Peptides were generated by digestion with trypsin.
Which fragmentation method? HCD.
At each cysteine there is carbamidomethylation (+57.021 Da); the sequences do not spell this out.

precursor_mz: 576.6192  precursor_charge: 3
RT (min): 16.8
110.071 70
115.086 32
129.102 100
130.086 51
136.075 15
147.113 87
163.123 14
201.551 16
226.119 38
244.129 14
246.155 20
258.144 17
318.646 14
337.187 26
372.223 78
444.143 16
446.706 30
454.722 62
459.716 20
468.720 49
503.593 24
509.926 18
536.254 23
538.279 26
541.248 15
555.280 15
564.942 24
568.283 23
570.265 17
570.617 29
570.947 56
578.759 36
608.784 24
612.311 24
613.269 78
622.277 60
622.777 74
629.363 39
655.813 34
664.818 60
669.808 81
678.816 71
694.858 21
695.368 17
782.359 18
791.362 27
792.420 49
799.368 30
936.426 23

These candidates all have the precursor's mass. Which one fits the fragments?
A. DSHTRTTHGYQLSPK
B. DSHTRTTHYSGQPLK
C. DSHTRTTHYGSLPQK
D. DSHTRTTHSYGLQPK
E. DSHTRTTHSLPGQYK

It is C, DSHTRTTHYGSLPQK. b and y ions with a match: 8 for A, 9 for B, 12 for C, 10 for D and 7 for E.

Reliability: 0.99
Peaks accounted for:
* 110.071 = Imm-H
* 129.102 = y(1)-H2O
* 130.086 = y(1)-NH3
* 136.075 = Imm-Y
* 147.113 = y(1)
* 226.119 = int PQ
* 258.144 = y(2)-NH3
* 372.223 = y(3)
* 459.716 = b(8)-H2O++
* 468.720 = b(8)++
* 538.279 = y(14)+++
* 541.248 = b(9)-H2O++
* 570.617 = precursor-H2O+++
* 570.947 = precursor-NH3+++
* 578.759 = b(10)++
* 613.269 = b(11)-H2O++
* 622.277 = b(11)++
* 622.777 = b(11)++ iso1
* 629.363 = y(6)
* 669.808 = b(12)-H2O++
* 678.816 = b(12)++
* 694.858 = y(12)++
* 782.359 = b(14)-H2O++
* 791.362 = b(14)++
* 792.420 = y(7)
* 799.368 = b(7)
* 936.426 = b(8)